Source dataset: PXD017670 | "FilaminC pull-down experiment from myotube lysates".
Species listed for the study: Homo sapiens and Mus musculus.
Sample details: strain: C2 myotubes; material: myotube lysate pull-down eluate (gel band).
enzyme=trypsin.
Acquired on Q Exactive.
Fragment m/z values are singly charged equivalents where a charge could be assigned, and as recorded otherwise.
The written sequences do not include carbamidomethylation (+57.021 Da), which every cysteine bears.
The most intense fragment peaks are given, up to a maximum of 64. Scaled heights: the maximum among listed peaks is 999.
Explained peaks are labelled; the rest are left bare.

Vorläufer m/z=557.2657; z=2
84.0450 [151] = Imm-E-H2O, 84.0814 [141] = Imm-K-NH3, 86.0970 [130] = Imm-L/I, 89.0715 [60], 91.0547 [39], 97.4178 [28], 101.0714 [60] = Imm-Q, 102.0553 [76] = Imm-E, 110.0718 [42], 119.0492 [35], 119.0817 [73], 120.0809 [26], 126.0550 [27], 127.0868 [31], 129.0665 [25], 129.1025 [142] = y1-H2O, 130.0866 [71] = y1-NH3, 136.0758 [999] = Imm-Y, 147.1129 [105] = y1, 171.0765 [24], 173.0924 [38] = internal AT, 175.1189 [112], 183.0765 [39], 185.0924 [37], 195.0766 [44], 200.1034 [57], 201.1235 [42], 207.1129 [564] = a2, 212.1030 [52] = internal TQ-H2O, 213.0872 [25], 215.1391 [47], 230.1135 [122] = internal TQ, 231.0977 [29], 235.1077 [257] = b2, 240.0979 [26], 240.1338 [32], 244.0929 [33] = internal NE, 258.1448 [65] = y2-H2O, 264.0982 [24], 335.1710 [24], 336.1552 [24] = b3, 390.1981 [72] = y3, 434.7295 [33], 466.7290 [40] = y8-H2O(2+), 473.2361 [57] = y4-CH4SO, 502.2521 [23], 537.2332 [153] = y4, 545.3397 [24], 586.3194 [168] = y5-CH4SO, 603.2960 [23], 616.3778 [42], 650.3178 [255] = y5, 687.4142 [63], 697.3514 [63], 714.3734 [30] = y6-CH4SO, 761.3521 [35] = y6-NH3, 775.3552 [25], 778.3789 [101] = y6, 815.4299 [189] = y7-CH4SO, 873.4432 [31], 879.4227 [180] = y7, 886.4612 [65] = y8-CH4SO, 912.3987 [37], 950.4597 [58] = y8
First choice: YATQLM[Oxidation]NEK - 99%
Modifications: oxidation on M6 | Precursor mass error: -0.3 ppm | Bonds covered: 7 of 8 | Order taken from the database: N7-E8